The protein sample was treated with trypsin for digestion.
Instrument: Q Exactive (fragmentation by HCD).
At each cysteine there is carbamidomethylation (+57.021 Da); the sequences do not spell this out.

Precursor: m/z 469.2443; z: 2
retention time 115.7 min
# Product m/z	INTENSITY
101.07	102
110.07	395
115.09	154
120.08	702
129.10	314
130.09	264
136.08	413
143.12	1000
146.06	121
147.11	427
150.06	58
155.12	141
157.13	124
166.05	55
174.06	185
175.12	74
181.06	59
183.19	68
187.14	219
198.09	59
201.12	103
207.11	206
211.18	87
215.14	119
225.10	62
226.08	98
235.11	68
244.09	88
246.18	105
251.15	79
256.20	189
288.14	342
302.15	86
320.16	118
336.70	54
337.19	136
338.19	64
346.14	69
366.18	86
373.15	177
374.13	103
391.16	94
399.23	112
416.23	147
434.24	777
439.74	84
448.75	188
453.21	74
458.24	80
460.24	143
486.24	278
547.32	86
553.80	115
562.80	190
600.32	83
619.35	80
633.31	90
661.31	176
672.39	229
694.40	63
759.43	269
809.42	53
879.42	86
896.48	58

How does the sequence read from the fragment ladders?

Precursor m/z 469.2443 at 2+ works out to 936.474 Da neutral mass.

Beginning at water plus a proton (19.018), read the y ions from the C-terminus:
y1 147.11: +128.09 = K
y2 337.19: +190.08 = W(+3.99)
y3 434.24: +97.05 = P
y4 547.32: +113.08 = L/I
y5 694.40: +147.08 = F
y6 809.42: +115.02 = D
What remains between the final y ion and the whole peptide (MH+)? 128.06 = Q

The b ions, taken from the N-terminus, build up from a proton (1.007):
b2 244.09: +243.08 = a gap that could be D + Q, or E + N, or G + W
b3 391.16: +147.07 = F

We match the spectrum to QDFLPW[Trp->Kynurenin]K, calculated mass 936.471 Da. Note that the steps do not separate L from I.

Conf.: fairly high, 90%
Identified fragments: 101.07 a1 | 120.08 Imm-F | 129.10 y1-H2O | 130.09 y1-NH3 | 147.11 y1 | 226.08 b2-H2O | 244.09 b2 | 320.16 y2-NH3 | 337.19 y2 | 373.15 b3-H2O | 374.13 b3-NH3 | 391.16 b3 | 416.23 y3-H2O | 434.24 y3 | 460.24 prec-H2O++ | 486.24 b4-H2O | 547.32 y4 | 694.40 y5 | 809.42 y6